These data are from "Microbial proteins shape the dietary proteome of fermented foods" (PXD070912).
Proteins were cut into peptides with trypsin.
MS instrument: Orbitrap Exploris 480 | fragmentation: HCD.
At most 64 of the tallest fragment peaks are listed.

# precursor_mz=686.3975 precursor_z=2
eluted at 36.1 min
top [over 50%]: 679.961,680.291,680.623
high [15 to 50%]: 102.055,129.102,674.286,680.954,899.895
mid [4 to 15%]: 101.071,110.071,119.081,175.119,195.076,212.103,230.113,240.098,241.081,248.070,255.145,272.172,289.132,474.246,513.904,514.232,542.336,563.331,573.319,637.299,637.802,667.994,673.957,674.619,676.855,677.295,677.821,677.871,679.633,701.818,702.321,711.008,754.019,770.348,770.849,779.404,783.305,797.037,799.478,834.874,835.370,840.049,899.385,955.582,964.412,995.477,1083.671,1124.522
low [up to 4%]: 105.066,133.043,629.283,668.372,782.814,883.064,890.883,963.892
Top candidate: C(+57.02)KKGVLIVNNAR
Certainty: probable
Molecular formula: C58H106N20O16S; Theoretical neutral mass: 1370.7816 Da; Share of listed intensity explained: 10%; Backbone bonds with an ion: 6 of 11; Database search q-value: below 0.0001; Observed mass: 1370.780 Da
Labelled peaks: 955.582 y9, 175.119 y1, 1083.671 y10, 799.478 b7, 474.246 b4, 289.132 b2, 677.871 prec-NH3^2+, 573.319 b5, 542.336 y10^2+, 133.043 a1